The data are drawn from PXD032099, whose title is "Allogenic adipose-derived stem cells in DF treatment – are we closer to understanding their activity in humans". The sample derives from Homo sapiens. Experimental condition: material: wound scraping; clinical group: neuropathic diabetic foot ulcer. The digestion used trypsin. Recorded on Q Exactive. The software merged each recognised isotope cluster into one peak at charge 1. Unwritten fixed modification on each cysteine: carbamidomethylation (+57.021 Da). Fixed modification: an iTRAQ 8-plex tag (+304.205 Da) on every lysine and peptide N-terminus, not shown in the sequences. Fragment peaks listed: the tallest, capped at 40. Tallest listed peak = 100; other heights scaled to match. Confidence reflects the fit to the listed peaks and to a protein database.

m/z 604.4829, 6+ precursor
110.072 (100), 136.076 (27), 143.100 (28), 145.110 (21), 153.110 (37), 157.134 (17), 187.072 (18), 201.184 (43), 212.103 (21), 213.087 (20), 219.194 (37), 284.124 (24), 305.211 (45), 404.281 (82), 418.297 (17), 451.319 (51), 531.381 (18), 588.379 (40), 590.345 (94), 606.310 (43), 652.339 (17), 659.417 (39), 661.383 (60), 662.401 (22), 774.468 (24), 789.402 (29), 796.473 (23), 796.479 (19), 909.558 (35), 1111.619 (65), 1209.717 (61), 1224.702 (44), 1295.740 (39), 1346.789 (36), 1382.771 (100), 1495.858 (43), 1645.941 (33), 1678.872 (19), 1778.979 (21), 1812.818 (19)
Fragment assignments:
451.32  y1 +K
588.38  y2 +H
659.42  y3 +A
796.47  y4 +H
909.56  y5 +L
1111.62  y7 +SD
1224.70  y8 +L
1295.74  y9 +A
1382.77  y10 +S
1495.86  y11 +L
1778.98  y14 +PN(deam)A
404.28  b1 +V
590.35  b3 +AD
661.38  b4 +A
774.47  b5 +L
1678.87  b14-H2O
187.07  internal AD
213.09  internal PN(deam)
284.12  internal PN(deam)A
110.07  H immonium
305.21  tag ion
Leading candidate: VADALTNAVAHVDDM(ox)PN(deam)ALSALSDLHAHK (confidence 50%); alternatively VADALTN(deam)AVAHVDDM(ox)PNALSALSDLHAHK (confidence 35%)
Source protein: Hemoglobin subunit alpha (HBA1, P69905)
Position in protein: 63-91